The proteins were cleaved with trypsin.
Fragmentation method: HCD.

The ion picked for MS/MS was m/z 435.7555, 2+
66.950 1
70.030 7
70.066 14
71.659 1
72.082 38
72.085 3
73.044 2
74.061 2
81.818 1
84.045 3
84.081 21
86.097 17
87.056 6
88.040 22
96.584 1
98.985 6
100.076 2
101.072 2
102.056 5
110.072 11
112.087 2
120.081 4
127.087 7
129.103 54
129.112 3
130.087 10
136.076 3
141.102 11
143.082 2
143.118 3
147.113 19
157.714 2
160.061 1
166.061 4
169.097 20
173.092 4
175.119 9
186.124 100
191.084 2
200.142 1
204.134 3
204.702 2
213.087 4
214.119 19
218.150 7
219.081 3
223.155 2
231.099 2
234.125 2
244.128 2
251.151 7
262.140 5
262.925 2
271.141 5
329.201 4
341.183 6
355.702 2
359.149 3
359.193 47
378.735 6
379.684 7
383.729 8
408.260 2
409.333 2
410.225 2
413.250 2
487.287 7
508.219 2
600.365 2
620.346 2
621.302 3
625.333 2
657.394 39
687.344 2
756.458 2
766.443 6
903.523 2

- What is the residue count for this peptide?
  Number of residues: 8.

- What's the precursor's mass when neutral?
  In daltons, 869.496, from (m/z − 1.00728) × 2.

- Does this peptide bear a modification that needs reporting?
  No, nothing to report.

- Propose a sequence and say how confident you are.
  NVGLKPDK - 0.99

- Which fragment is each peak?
  y1 147.113 | y2 262.140 | y3 359.193 | y4 487.287 | y6 657.394 | y6^2 329.201 | y7 756.458 | y7^2 378.735 | b2 214.119 | b3 271.141 | y1-H2O 129.103 | y1-NH3 130.087 | y2-H2O 244.128 | y3-H2O 341.183 | a1 87.056 | a2 186.124 | int(PD) 213.087 | P immonium 70.066 | V immonium 72.082 | K-NH3 immonium 84.081 | L/I immonium 86.097 | D immonium 88.040